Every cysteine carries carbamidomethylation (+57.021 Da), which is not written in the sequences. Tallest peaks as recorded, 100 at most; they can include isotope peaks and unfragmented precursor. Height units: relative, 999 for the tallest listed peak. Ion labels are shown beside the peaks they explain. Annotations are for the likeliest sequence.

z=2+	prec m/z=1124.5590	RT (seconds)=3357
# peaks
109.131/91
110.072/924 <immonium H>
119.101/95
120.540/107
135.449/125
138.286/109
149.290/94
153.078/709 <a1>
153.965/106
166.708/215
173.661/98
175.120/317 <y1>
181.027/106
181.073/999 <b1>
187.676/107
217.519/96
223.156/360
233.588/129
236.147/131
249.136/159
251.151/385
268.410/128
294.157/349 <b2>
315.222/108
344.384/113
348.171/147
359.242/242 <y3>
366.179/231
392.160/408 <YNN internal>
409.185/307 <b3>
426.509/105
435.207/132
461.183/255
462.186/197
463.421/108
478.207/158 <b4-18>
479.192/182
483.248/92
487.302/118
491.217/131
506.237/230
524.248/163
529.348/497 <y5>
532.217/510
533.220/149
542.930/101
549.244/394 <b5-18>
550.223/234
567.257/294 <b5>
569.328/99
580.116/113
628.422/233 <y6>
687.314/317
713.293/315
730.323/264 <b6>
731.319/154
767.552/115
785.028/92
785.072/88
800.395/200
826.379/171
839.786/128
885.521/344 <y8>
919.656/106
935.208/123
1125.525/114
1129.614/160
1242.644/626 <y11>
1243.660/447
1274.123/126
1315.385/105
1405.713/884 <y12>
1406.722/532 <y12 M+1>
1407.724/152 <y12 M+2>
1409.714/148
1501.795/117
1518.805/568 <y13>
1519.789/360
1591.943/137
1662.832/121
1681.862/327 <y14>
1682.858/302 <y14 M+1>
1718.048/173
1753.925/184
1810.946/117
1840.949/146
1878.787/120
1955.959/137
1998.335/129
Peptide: [Carbamyl]-HIDSAYLYNNEEQVGLAIR (very high, 99%)
Elemental formula: C98H150N28O33
Calculated mass: 2247.0920 Da
Error: +5.1 ppm
Explained intensity: 48%
Cleavages seen: 12 of 18
Protein match: Aldo-keto reductase family 1 member C4 (AKR1C4, P17516)
Species: Homo sapiens
Observed mass: 2247.103 Da
Residues the ladder does not order: S4-A5, N9-E11, E12-Q13, G15-L16, A17-I18

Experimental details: The origin of the sample is Homo sapiens. Sample details: clinical group: histologically normal; time: adult; material: liver; extract: basic reversed-phase peptide fractionation; method: basic reversed-phase fractionation, LTQ Orbitrap Velos; fraction: 05. The digestion used trypsin. The method of fragmentation was HCD.